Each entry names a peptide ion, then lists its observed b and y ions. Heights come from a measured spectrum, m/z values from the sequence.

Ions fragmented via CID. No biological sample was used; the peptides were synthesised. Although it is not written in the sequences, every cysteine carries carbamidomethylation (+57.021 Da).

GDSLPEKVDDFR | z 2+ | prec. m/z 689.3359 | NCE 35
260.088		0.05 [b3]
322.187		1.00 [y2]
364.185		0.01 [b7^2]
373.172		0.01 [b4]
390.206		0.01 [y6^2]
437.214		0.09 [y3]
454.727		0.02 [y7^2]
470.225		0.01 [b5]
471.232		0.01 [b9^2]
503.254		0.42 [y8^2]
528.746		0.01 [b10^2]
552.241		0.06 [y4]
559.796		0.02 [y9^2]
599.267		0.01 [b6]
602.280		0.01 [b11^2]
603.312		0.50 [y10^2]
651.310		0.09 [y5]
660.825		0.01 [y11^2]
727.362		0.01 [b7]
779.405		0.10 [y6]
826.430		0.04 [b8]
908.447		0.04 [y7]
941.457		0.08 [b9]
1005.500		0.55 [y8]
1056.484		0.85 [b10]
1118.584		0.01 [y9]
1203.553		0.01 [b11]
1205.616		0.01 [y10]

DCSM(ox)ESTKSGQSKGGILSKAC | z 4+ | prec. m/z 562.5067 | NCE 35
179.048		0.19 [y1]
233.110		0.02 [y4^2]
250.086		0.06 [y2]
276.065		0.53 [b2]
289.652		0.11 [y5^2]
346.194		0.03 [y6^2]
363.097		0.06 [b3]
378.181		0.06 [y3]
383.541		0.05 [y11^3]
402.548		0.04 [y12^3]
403.215		0.04 [y8^2]
431.559		0.09 [y13^3]
465.213		0.36 [y4]
467.263		0.10 [y9^2]
474.257		0.32 [y14^3]
478.178		0.08 [b8^2]
481.534		0.10 [b13^3]
500.542		0.16 [b14^3]
507.940		0.28 [y15^3]
510.132		0.20 [b4]
510.779		0.12 [y10^2]
519.549		0.33 [b15^3]
521.694		0.22 [b9^2]
536.951		1.00 [y16^3]
578.297		0.33 [y5]
603.319		0.23 [y12^2]
614.234		0.11 [b11^2]
623.949		0.09 [b18^3]
628.977		0.78 [y18^3]
639.175		0.17 [b5]
646.835		0.40 [y13^2]
657.750		0.26 [b12^2]
666.647		0.07 [b19^3]
690.326		0.49 [b20^3]
691.381		0.35 [y6]
711.331		0.19 [y20^3]
721.798		0.14 [b13^2]
726.207		0.09 [b6]
748.402		0.06 [y7]
750.309		0.10 [b14^2]
761.406		0.08 [y15^2]
778.819		0.08 [b15^2]
804.922		0.06 [y16^2]
805.424		0.25 [y8]
827.255		0.06 [b7]
835.361		0.15 [b16^2]
869.444		0.09 [y17^2]
891.904		0.02 [b17^2]
933.519		0.02 [y9]
935.419		0.04 [b18^2]
955.350		0.02 [b8]
986.477		0.01 [y19^2]
999.467		0.01 [b19^2]
1020.551		0.01 [y10]
1042.382		0.01 [b9]
1066.493		0.01 [y20^2]
1099.403		0.01 [b10]
1148.609		0.01 [y11]
1227.462		0.01 [b11]
1314.494		0.01 [b12]

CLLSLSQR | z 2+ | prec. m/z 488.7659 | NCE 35
175.119		0.09 [y1]
252.150		0.01 [y4^2]
274.122		0.39 [b2]
303.178		0.08 [y2]
352.208		0.05 [y6^2]
387.206		0.56 [b3]
390.210		0.44 [y3]
474.238		0.26 [b4]
503.294		0.25 [y4]
587.322		0.12 [b5]
590.326		1.00 [y5]
674.354		0.03 [b6]
703.410		0.77 [y6]
802.413		0.08 [b7]
816.494		0.01 [y7]

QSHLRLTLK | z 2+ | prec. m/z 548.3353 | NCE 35
216.098		0.06 [b2]
260.197		0.19 [y2]
353.157		0.10 [b3]
361.245		0.07 [y3]
368.217		0.03 [b6^2]
372.261		0.07 [y6^2]
418.741		0.23 [b7^2]
440.790		1.00 [y7^2]
466.241		0.87 [b4]
474.329		0.18 [y4]
475.283		0.82 [b8^2]
484.306		0.63 [y8^2]
622.342		0.14 [b5]
630.430		0.28 [y5]
735.426		0.11 [b6]
743.514		0.28 [y6]
836.474		0.22 [b7]
880.573		0.22 [y7]
949.558		0.53 [b8]
967.605		0.29 [y8]

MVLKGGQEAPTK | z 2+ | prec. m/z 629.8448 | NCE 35
231.116		0.15 [b2]
248.160		0.02 [y2]
337.179		0.01 [y6^2]
344.200		0.08 [b3]
345.213		0.25 [y3]
394.201		0.01 [y8^2]
416.250		0.26 [y4]
422.223		0.01 [b8^2]
458.248		0.14 [y9^2]
472.295		0.04 [b4]
514.790		0.54 [y10^2]
529.317		0.05 [b5]
545.293		0.06 [y5]
556.792		0.05 [b11^2]
564.325		0.08 [y11^2]
586.338		0.04 [b6]
673.352		0.03 [y6]
714.397		0.03 [b7]
730.373		0.12 [y7]
787.394		1.00 [y8]
843.439		0.18 [b8]
914.476		0.19 [b9]
915.489		0.34 [y9]
1011.529		0.02 [b10]
1028.573		0.15 [y10]
1112.577		0.05 [b11]
1127.642		0.01 [y11]

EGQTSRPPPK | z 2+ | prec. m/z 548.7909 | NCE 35
187.071		0.09 [b2]
244.166		0.09 [y2]
315.130		0.06 [b3]
330.159		0.08 [b6^2]
341.206		0.17 [y6^2]
341.218		0.17 [y3]
391.730		0.22 [y7^2]
416.178		0.15 [b4]
427.212		0.60 [b8^2]
438.271		0.05 [y4]
475.738		0.27 [b9^2]
484.270		0.64 [y9^2]
503.210		1.00 [b5]
594.372		0.18 [y5]
681.404		0.08 [y6]
756.363		0.08 [b7]
782.452		0.06 [y7]
853.416		0.36 [b8]
910.510		0.02 [y8]
950.469		0.32 [b9]
967.532		0.30 [y9]

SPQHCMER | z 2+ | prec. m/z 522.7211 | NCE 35
175.119		0.10 [y1]
185.092		0.04 [b2]
298.120		0.01 [y4^2]
304.162		0.09 [y2]
305.624		0.01 [b5^2]
313.151		0.05 [b3]
366.649		0.11 [y5^2]
371.144		0.01 [b6^2]
430.679		0.19 [y6^2]
435.202		0.18 [y3]
450.210		0.18 [b4]
479.205		0.57 [y7^2]
595.233		0.55 [y4]
610.240		0.07 [b5]
732.292		1.00 [y5]
741.281		0.05 [b6]
860.350		0.27 [y6]
870.323		0.18 [b7]
957.403		0.01 [y7]

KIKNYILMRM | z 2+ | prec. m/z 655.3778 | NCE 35
242.186		0.08 [b2]
306.159		0.08 [y2]
324.197		0.01 [b5^2]
332.188		0.01 [y5^2]
370.281		0.09 [b3]
437.200		0.16 [y3]
437.281		0.16 [b7^2]
484.324		0.04 [b4]
534.788		0.73 [y8^2]
550.284		0.32 [y4]
580.852		0.38 [b9^2]
591.330		0.40 [y9^2]
647.388		0.21 [b5]
663.368		0.35 [y5]
760.472		0.11 [b6]
826.431		0.58 [y6]
873.556		0.09 [b7]
940.474		1.00 [y7]
1004.596		0.08 [b8]
1068.569		0.59 [y8]
1160.697		0.02 [b9]
1181.653		0.27 [y9]